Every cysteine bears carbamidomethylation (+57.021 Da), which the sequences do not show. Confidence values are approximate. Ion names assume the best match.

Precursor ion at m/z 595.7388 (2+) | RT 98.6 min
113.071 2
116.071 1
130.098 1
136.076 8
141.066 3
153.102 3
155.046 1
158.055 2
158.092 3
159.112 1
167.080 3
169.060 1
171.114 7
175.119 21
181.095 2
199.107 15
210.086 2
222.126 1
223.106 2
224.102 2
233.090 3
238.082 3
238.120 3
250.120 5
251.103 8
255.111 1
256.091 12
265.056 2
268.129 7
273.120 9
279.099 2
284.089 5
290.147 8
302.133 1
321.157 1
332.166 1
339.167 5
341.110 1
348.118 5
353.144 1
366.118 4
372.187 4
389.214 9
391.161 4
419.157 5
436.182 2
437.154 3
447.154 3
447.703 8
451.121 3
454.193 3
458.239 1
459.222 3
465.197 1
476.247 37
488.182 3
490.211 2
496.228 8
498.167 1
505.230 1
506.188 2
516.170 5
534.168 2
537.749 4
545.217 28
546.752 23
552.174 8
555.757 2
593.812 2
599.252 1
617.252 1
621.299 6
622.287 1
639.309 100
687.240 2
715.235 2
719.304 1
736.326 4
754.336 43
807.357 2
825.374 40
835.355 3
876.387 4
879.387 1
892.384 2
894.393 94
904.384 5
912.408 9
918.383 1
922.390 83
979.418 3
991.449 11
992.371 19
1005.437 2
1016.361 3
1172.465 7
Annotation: 136.076 (immonium Y) | 158.092 (y1-NH3) | 171.114 (a2) | 175.119 (y1) | 181.095 (b2-H2O) | 199.107 (b2) | 223.106 (internal-YS-CO) | 233.090 (internal-YS-H2O) | 251.103 (internal-YS) | 265.056 (internal-PS(+79.97)) | 268.129 (b3-H3PO4) | 273.120 (y2-NH3) | 279.099 (internal-DY) | 290.147 (y2) | 302.133 (internal-SVD) | 339.167 (b4-H3PO4) | 372.187 (y3-NH3) | 389.214 (y3) | 447.703 (y8-H3PO4 2+) | 451.121 (internal-PS(+79.97)AD) | 454.193 (b5-H3PO4) | 458.239 (y4-H2O) | 459.222 (y4-NH3) | 465.197 (internal-DYSV) | 476.247 (y4) | 488.182 (y8-NH3 2+) | 496.228 (y9-H3PO4 2+) | 545.217 (y9 2+) | 546.752 (prec-H3PO4 2+) | 552.174 (b5) | 617.252 (b6-H3PO4) | 621.299 (y5-H2O) | 622.287 (y5-NH3) | 639.309 (y5) | 687.240 (a6) | 715.235 (b6) | 736.326 (y6-H2O) | 754.336 (y6) | 807.357 (y7-H2O) | 825.374 (y7) | 894.393 (y8-H3PO4) | 918.383 (b9-H3PO4) | 991.449 (y9-H3PO4) | 992.371 (y8) | 1016.361 (b9)
Assignment: TPS(+79.97)ADYSVDR
Estimated probability: 99%
Formula: C46H72N13O22P
Monoisotopic mass: 1189.4652 Da
Matched intensity: 71%
Cleavages seen: 9 of 9
Neutral mass: 1189.463 Da

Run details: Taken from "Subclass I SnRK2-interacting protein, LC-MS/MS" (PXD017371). The sample under study is from Arabidopsis thaliana. Sample conditions: material: seedlings, GFP immunoprecipitate; extract: anti-GFP co-immunoprecipitation. The digest was prepared with trypsin. The peptides were measured on TripleTOF 5600.